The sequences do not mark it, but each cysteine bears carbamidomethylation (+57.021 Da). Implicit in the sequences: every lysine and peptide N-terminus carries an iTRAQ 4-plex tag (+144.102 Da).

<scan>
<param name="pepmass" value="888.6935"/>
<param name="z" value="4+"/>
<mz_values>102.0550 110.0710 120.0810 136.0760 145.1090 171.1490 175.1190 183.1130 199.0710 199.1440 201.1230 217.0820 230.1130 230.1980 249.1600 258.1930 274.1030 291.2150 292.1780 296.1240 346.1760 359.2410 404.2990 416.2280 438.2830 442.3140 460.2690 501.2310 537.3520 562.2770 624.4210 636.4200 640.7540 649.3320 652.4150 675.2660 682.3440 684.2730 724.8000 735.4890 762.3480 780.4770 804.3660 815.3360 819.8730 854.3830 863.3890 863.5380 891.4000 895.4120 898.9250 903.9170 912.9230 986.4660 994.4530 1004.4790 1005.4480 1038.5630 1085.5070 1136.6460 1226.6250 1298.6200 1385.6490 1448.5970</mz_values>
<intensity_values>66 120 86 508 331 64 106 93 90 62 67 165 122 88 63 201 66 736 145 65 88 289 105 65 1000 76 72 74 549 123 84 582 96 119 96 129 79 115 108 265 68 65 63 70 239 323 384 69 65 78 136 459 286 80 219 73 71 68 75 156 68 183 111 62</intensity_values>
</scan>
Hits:
- LTPPVQEEMGHCDSVYLSEVGDTQVVVFK: 0.99
Formula: C151[13C]6H247N37[15N]2O50S2 | Matched intensity: 75% | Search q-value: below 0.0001 | Observed mass: 3550.745 Da | Residues the ladder does not order: P3-V5, M9-G10, C12-D13, L17-V20, G21-Q24
Explained peaks: 438.28 -> y2, 291.22 -> y1, 636.42 -> y4, 537.35 -> y3, 136.08 -> imm(Y), 903.92 -> b15-H2O 2+, 863.39 -> b14 2+, 145.11 -> intact tag, 854.38 -> b14-H2O 2+, 359.24 -> b2, 912.92 -> b15 2+, 735.49 -> y5, 819.87 -> b13 2+, 994.45 -> b16 2+, 258.19 -> b1, 217.08 -> internal-SE, 1136.65 -> y9, 230.11 -> internal-TQ, 110.07 -> imm(H), 652.42 -> b5, 183.11 -> internal-LS-H2O, 199.07 -> internal-SE-H2O, 230.20 -> a1, 120.08 -> imm(F), 624.42 -> a5, 682.34 -> b11 2+, 1085.51 -> b18-H2O 2+, 1226.63 -> b10, 1038.56 -> b8, 201.12 -> internal-LS, 102.06 -> imm(E), 274.10 -> internal-GDT, 780.48 -> b6, 171.15 -> internal-VV-CO, 199.14 -> internal-VV

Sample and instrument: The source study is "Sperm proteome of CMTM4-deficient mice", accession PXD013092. The biological source of the sample is Mus musculus. Sample conditions: material: sperm; itraq mix: Cmtm4 knockout and wild type. Proteins were proteolysed with trypsin. Note that the instrument was Q Exactive.